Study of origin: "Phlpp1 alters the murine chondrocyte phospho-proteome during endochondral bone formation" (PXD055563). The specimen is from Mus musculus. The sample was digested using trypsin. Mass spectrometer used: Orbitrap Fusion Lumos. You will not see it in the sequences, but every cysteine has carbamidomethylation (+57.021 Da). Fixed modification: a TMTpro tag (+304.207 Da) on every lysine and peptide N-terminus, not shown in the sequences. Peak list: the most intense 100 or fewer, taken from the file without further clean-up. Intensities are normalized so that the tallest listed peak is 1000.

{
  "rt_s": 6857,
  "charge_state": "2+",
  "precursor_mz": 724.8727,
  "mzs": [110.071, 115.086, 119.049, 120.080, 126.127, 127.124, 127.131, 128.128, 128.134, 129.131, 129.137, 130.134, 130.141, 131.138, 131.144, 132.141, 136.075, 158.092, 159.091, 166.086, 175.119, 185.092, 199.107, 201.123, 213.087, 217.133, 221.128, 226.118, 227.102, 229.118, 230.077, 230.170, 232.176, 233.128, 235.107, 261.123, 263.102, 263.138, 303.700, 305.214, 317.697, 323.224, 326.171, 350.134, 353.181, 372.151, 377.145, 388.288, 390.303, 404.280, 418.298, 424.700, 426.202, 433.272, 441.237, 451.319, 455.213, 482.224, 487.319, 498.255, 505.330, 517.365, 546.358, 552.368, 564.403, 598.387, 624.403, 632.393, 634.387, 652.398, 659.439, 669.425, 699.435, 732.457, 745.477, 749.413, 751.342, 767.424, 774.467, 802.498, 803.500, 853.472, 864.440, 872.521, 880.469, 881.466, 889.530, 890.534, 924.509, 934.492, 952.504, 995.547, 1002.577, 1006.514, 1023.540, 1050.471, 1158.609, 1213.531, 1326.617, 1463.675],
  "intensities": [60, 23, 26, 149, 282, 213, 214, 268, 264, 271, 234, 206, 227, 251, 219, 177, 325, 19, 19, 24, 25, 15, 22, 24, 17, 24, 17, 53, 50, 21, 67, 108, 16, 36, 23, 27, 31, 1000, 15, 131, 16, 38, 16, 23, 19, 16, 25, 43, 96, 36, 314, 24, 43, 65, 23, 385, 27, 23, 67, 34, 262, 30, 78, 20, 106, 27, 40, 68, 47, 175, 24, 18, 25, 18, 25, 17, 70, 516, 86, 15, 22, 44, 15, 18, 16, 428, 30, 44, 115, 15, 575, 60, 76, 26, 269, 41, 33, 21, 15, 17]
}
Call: LSFDNAAYPF (prob. 0.99)
Chemical formula: C63[13C]7H98N12[15N]2O19; Calculated monoisotopic mass: 1447.7308 Da; Share of listed intensity explained: 78%; Bonds covered: 9 of 9; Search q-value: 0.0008; Protein's organism: Mus musculus; Precursor neutral mass: 1447.731 Da; Cleavage: one end was not made by the enzyme
Assignments:
120.080	Imm-F
126.127	tag reporter
127.124	tag reporter
127.131	tag reporter
128.128	tag reporter
128.134	tag reporter
129.131	tag reporter
129.137	tag reporter
130.134	tag reporter
130.141	tag reporter
131.138	tag reporter
131.144	tag reporter
132.141	tag reporter
136.075	Imm-Y
166.086	y1
230.077	DN internal
233.128	YP-CO internal
235.107	SF internal
261.123	YP internal
263.102	FD internal
263.138	y2
305.214	cleaved tag
350.134	SFD internal
372.151	DNAA internal
377.145	FDN internal
390.303	a1
418.298	b1
426.202	y3
487.319	b2-H2O
505.330	b2
624.403	a3
634.387	b3-H2O
652.398	b3
749.413	b4-H2O
767.424	b4
853.472	a5
864.440	b5-NH3
881.466	b5
924.509	a6
934.492	b6-H2O
952.504	b6
995.547	a7
1006.514	b7-NH3
1023.540	b7